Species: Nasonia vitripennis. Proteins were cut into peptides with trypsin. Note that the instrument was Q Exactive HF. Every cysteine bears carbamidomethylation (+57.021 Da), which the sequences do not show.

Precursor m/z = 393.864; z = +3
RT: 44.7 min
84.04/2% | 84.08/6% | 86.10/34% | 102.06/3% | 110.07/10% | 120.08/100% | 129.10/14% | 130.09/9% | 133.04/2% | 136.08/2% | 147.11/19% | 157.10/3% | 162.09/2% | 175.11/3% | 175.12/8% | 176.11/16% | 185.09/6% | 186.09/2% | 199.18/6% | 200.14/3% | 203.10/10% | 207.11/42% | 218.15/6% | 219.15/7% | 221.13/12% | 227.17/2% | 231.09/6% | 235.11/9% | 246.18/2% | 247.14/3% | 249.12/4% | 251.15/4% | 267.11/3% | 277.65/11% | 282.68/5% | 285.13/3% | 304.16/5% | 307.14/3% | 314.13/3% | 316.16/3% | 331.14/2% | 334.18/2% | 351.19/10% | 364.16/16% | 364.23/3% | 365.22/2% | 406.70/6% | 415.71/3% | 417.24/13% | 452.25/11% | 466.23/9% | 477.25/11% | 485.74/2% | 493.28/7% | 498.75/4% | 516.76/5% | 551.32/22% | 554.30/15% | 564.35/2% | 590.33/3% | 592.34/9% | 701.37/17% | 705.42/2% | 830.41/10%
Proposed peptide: FTTEFHLER (near certain)
Mods: none | Elemental formula: C54H78N14O16 | Monoisotopic mass: 1178.5720 Da | Intensity explained: 53% | Backbone bonds with an ion: 8 of 8 | From protein: Eukaryotic translation initiation factor 3 subunit A (100116055, A0A7M7GFH7) | Position in protein: 461-469 | Protein's organism: Nasonia vitripennis | Observed mass: 1178.570 Da
Assignments: 120.08 [imm(F)], 86.10 [imm(L/I)], 701.37 [y5+], 554.30 [y4+], 417.24 [y3+], 221.13 [a2+], 277.65 [y4++], 203.10 [int. TT], 351.19 [y5++], 830.41 [y6+], 110.07 [imm(H)], 466.23 [y7++], 175.12 [y1+], 185.09 [int. TT-H2O], 406.70 [y6-H2O++], 231.09 [int. TE], 304.16 [y2+], 516.76 [y8++], 251.15 [int. HL], 249.12 [b2+], 102.06 [imm(E)], 415.71 [y6++], 285.13 [int. FH], 175.11 [int. TT-CO], 84.04 [imm(E-H2O)]
Apparently also in the isolation window: LLHEVLLGCK (3+), giving 147.11 [y1+], 227.17 [b2+], 307.14 [y2+], 364.16 [y3+], 364.23 [b3+], 477.25 [y4+], 493.28 [b4+], 592.34 [b5+], 705.42 [b6+]